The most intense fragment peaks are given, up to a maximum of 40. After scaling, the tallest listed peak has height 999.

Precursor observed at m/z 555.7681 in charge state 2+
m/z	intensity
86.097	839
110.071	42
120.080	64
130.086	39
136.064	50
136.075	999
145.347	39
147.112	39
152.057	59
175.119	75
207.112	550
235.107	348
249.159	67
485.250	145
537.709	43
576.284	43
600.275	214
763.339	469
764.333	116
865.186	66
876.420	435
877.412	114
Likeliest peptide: AYLYDFYR
Assignment confidence: very strong
Molecular formula: C55H71N11O14
Calculated monoisotopic mass: 1109.5182 Da
Error: +3.1 ppm
Intensity explained: 85%
Source protein: Vacuolar protein sorting-associated protein 16 (VPS16, Q03308)
Taxon: Saccharomyces cerevisiae
Measured neutral mass: 1109.522 Da
Fragment assignments: 136.08 (imm. Y) | 86.10 (imm. L/I) | 207.11 (a2) | 763.34 (y5) | 876.42 (y6) | 235.11 (b2) | 600.28 (y4) | 485.25 (y3) | 175.12 (y1) | 120.08 (imm. F)

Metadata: The sample derives from Saccharomyces cerevisiae. The protein sample was treated with trypsin for digestion. MS/MS on Q Exactive, fragmentation by HCD.